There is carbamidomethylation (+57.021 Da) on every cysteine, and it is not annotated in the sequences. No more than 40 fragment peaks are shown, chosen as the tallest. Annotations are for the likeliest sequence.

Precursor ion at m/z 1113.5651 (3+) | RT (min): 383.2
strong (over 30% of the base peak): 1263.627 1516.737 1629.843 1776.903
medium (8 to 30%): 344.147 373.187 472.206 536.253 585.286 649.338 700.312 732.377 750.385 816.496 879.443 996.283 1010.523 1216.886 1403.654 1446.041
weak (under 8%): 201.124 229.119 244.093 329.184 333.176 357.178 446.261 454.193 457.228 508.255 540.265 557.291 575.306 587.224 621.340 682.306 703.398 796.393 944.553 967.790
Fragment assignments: {"201.124": "int DL-CO", "229.119": "int DL", "244.093": "b3", "329.184": "a4", "333.176": "y3", "344.147": "int DLD", "357.178": "b4", "373.187": "int PFQ", "446.261": "y4", "454.193": "b5-H2O", "457.228": "int DLDI", "472.206": "b5", "536.253": "int PFQY", "557.291": "y5-H2O", "575.306": "y5", "585.286": "b6", "649.338": "int PFQYL", "682.306": "b7-H2O", "700.312": "b7", "703.398": "y6", "750.385": "int PFQYLT", "816.496": "y7", "944.553": "y8", "1263.627": "y21(2+)", "1403.654": "y12", "1516.737": "y13", "1629.843": "y14", "1776.903": "y15"}
First choice: GADLDIDIPFQYLTFILNDDDQLKEIGEK - 99%
Precursor mass error: +3.9 ppm; Backbone bonds with an ion: 16 of 28; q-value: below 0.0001; Neutral mass: 3337.673 Da

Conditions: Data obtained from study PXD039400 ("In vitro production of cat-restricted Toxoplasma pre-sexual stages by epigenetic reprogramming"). Organisms in this study: Homo sapiens and Toxoplasma gondii RH. The peptides result from digestion with trypsin. Source instrument: Q Exactive HF.